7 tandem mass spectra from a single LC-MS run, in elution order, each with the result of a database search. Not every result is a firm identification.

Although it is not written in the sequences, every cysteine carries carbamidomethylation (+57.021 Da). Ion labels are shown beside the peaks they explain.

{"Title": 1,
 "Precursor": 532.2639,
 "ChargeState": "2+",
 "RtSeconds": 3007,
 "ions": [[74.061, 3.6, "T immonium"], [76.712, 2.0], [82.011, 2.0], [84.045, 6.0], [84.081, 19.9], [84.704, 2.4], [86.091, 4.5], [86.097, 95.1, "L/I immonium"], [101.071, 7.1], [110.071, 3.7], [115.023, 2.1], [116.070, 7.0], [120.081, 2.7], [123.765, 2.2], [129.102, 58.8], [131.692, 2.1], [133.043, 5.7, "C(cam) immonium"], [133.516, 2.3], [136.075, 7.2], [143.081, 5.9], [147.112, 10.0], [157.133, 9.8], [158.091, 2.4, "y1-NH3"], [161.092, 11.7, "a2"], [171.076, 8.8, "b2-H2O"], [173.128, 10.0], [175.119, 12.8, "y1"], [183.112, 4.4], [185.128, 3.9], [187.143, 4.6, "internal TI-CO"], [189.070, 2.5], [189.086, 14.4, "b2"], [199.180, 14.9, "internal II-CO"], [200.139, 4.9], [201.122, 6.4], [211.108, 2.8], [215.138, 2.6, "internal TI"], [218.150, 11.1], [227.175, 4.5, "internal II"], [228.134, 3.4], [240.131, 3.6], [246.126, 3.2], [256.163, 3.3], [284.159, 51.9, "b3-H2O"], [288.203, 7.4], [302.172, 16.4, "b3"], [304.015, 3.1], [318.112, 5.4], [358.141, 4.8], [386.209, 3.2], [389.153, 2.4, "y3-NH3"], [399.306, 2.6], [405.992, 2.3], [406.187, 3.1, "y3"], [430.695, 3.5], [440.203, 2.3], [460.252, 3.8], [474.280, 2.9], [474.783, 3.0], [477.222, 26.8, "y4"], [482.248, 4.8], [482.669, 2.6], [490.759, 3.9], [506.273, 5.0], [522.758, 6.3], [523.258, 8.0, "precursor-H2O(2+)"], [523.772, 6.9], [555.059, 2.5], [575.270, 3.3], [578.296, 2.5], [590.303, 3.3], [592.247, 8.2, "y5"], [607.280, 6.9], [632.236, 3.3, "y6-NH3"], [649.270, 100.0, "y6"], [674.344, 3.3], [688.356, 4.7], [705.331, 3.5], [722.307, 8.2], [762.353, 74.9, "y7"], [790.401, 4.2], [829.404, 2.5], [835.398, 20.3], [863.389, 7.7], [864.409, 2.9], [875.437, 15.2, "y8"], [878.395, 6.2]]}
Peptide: STIIGDACAR - very strong

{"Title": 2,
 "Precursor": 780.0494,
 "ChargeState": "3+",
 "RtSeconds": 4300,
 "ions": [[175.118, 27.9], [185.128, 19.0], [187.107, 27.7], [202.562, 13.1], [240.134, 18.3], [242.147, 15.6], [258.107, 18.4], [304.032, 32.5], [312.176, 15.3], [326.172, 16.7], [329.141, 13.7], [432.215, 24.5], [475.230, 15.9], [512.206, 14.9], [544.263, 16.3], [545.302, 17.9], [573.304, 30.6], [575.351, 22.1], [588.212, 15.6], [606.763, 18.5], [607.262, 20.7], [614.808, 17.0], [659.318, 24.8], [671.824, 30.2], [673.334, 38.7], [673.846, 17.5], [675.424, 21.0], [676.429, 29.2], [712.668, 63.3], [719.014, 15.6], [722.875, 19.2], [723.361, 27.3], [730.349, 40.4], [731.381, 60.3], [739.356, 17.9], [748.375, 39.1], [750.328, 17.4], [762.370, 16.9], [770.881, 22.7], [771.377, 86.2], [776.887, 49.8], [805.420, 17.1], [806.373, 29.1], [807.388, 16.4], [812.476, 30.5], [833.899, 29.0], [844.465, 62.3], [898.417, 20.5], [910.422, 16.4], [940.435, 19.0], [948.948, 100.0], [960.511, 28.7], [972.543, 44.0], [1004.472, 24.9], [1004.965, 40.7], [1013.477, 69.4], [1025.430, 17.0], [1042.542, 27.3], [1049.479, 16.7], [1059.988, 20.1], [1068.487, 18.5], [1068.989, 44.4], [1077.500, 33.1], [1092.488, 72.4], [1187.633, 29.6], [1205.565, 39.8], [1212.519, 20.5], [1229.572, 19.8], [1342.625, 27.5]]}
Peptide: no peptide assigned

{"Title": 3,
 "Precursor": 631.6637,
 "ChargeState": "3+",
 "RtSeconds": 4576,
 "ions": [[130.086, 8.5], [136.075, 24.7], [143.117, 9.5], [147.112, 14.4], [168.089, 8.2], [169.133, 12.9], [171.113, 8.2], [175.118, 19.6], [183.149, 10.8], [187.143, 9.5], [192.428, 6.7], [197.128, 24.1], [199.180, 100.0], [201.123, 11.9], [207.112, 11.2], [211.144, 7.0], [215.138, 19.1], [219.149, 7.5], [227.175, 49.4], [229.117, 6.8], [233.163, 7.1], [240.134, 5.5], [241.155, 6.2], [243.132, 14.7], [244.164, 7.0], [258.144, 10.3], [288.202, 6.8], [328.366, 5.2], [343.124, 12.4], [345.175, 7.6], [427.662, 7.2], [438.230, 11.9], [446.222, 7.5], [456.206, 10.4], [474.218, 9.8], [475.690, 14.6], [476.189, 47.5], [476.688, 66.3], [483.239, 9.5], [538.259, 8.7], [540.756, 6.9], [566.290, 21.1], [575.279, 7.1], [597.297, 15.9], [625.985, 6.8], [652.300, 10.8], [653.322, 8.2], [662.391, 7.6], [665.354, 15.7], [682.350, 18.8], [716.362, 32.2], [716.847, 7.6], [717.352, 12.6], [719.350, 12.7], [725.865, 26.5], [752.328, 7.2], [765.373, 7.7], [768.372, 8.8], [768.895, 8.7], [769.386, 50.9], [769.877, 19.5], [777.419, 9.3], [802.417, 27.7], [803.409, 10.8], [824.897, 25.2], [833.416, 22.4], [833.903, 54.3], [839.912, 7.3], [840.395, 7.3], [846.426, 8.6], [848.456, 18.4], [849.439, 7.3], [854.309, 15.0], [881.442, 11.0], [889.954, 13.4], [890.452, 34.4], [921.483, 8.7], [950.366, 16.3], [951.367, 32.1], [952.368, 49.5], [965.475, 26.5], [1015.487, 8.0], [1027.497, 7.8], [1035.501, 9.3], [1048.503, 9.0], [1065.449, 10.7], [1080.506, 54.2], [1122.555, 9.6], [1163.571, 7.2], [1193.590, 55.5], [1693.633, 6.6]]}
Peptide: no reliable match

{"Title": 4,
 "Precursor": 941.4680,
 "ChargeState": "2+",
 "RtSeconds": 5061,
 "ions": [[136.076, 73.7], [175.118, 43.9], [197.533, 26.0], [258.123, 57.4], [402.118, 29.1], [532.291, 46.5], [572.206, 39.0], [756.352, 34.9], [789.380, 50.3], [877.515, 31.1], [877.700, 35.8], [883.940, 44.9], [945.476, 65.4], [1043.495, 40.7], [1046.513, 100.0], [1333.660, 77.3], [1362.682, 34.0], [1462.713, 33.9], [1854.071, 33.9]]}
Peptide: no peptide assigned

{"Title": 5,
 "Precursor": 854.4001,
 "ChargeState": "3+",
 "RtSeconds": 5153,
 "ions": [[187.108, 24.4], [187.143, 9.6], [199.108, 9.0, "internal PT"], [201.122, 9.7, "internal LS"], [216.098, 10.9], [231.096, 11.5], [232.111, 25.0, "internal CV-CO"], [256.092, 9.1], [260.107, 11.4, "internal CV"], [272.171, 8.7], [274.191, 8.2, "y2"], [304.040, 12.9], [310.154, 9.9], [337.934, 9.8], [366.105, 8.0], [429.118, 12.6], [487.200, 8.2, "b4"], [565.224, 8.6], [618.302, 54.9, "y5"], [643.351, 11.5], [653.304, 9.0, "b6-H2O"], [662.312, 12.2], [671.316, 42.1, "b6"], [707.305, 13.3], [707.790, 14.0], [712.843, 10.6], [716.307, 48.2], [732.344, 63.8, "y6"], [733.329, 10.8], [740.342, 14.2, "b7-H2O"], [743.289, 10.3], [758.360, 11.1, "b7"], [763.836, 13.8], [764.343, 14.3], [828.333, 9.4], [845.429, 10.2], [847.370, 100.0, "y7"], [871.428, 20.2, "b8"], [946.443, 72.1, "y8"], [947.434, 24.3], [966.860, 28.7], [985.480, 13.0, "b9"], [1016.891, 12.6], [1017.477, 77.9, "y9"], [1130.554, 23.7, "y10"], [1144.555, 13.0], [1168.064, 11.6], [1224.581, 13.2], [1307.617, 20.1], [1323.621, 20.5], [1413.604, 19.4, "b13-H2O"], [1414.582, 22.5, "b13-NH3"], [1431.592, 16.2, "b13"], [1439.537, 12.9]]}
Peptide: CPTQALSLNDDDTLAVDNPSCVR - strong

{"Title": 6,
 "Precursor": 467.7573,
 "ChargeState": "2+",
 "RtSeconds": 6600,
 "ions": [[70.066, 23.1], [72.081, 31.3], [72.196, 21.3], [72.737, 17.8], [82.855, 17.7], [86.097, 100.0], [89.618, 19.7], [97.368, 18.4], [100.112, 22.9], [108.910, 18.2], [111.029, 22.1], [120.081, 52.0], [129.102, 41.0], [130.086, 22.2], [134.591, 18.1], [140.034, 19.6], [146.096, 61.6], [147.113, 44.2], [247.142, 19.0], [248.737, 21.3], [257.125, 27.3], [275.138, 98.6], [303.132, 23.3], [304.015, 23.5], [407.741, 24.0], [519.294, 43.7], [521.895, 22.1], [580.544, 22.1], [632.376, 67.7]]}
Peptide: unidentified

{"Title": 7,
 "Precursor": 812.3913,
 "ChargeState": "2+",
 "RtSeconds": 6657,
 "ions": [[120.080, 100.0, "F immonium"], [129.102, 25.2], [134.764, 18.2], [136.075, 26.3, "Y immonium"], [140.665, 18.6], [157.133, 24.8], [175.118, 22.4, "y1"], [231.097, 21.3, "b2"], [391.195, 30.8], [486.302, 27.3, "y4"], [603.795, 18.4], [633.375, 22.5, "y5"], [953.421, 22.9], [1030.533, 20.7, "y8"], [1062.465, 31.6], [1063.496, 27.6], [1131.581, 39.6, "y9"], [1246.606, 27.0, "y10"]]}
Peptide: TEFDTSFYFPLTR - very strong

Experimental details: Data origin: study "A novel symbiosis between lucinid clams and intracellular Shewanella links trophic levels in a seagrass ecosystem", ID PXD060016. Metaproteomic study of gill tissue from the lucinid clam Loripes orbiculatus collected in intertidal seagrass meadows at two sites, characterising the sulfur-oxidizing symbiont and a novel intracellular Shewanella symbiont. Twenty specimens (10 per site) were analysed. Gill proteins extracted in SDT buffer and digested with trypsin by FASP; 800 ng of peptides separated on a 75 cm C18 column with a 140 min gradient; Q Exactive HF data-dependent top-15 HCD acquisition. Conditions of this sample: organism: Loripes orbiculatus with symbionts (Candidatus Thiodiazotropha taylori, Shewanella sp.); material: gill tissue; setting: intertidal seagrass sediment. The proteins were cleaved with trypsin. Fragmentation: HCD; instrument: Q Exactive HF.